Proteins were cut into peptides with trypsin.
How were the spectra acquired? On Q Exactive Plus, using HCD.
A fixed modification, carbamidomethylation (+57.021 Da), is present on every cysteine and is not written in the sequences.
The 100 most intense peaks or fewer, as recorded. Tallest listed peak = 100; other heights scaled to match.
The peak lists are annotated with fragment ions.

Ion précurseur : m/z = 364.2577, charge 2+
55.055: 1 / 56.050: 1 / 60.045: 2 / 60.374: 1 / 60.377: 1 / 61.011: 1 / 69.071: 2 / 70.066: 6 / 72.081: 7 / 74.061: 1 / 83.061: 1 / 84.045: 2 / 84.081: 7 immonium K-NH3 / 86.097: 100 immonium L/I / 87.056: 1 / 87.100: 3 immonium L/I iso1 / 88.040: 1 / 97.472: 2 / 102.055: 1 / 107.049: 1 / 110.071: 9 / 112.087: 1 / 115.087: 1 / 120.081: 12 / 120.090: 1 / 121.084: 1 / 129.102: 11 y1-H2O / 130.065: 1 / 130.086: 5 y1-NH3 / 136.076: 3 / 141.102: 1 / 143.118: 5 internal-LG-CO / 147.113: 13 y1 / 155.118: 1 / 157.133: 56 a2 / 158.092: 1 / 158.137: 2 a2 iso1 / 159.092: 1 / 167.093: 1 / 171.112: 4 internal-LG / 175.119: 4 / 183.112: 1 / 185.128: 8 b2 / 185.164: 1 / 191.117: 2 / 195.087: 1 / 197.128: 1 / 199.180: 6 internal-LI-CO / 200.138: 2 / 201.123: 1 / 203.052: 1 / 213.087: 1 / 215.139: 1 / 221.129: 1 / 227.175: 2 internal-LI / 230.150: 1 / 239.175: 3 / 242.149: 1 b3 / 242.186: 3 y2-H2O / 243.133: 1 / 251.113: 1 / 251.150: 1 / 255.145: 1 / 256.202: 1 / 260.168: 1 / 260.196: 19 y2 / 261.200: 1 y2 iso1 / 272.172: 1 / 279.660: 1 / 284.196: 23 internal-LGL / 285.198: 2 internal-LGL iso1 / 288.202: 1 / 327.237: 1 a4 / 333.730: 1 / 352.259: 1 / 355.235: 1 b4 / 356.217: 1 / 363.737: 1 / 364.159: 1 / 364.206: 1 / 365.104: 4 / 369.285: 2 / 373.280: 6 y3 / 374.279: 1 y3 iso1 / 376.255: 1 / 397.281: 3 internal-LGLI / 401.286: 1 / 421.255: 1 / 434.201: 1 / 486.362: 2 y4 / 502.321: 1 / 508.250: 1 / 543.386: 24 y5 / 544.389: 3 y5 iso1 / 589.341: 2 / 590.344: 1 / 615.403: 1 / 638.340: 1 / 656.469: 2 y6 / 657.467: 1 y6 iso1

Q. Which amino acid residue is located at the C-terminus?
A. Lysine, K.

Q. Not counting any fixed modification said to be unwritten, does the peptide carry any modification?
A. Modifications to report: none.

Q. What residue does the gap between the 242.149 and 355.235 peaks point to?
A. Peak-to-peak difference 113.086; matches leucine or isoleucine (L/I), residue mass 113.084.

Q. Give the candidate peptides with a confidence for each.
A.
* ALGLILK, confident, 98%

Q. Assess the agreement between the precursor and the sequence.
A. The expected m/z is 364.2575, making the error +0.7 ppm.

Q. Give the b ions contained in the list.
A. b2, b3 and b4.